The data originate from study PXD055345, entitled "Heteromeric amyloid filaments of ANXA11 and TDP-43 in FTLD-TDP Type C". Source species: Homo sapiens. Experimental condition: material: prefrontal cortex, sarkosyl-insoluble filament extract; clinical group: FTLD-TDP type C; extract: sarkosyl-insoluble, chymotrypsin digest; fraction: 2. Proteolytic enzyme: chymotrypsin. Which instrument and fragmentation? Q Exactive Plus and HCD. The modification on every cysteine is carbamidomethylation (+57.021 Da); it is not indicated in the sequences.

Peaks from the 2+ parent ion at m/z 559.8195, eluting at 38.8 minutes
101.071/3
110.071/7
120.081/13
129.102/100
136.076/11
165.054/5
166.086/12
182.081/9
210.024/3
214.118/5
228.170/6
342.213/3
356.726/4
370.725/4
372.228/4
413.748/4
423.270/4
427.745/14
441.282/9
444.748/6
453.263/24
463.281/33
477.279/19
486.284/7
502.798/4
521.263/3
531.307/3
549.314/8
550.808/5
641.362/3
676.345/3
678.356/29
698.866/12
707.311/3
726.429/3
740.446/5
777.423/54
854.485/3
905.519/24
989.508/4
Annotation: 166.086 y1, 549.314 y4, 678.356 y5, 777.423 y6, 905.519 y7, 453.263 y7^2+, 502.798 y8^2+, 531.307 y9^2+, 214.118 b3, 342.213 b4, 441.282 b5, 726.429 b7, 854.485 b8, 427.745 b8^2+, 477.279 b9^2+, 444.748 y7-NH3^2+, 423.270 b5-H2O, 550.808 precursor-H2O^2+, 228.170 int(VK), 101.071 imm Q, 120.081 imm F
Assignment: GGVKVERQVF [0.99]
Modifications: none; Chemical formula: C50H83N15O14; Error: +0.0 ppm; Cleavages seen: 9 of 9; From protein: Cathepsin D (CTSD, P07339); Position in protein: 170-179; Measured neutral mass: 1117.624 Da